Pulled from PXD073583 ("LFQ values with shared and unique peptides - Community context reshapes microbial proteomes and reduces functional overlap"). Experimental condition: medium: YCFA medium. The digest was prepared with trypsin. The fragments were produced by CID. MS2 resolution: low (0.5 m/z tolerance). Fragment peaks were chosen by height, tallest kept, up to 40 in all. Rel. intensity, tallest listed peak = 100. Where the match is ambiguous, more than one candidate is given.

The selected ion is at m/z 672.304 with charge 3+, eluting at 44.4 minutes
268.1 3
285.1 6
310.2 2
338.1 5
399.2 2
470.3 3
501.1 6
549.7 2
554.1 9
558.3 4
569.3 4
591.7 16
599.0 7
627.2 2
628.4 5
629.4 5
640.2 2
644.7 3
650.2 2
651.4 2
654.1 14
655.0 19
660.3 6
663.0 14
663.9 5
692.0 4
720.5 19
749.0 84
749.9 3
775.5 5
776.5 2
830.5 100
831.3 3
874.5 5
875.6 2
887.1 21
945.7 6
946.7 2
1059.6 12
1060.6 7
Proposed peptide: ELIYGGGAYESEDSPYHK
Posterior probability: 90%
Could also be: none close
Modifications: none
Bond coverage: 6 of 17
Protein: Alpha-glucosidase (SAMN02745229_02844, A0A1M5ZZ77)
Location: 312-329
Taxon: Butyrivibrio fibrisolvens
Observed mass: 2013.890 Da
Order not fixed by the main ion series: E1-L2, A8-K18
Annotation: 338.1 = b3-H2O, 554.1 = y15+++, 558.3 = b5-H2O, 591.7 = y16+++, 654.1 = y11-H2O++, 663.0 = y11++, 692.0 = y12++, 720.5 = y13++, 749.0 = y14++, 830.5 = y15++, 887.1 = y16++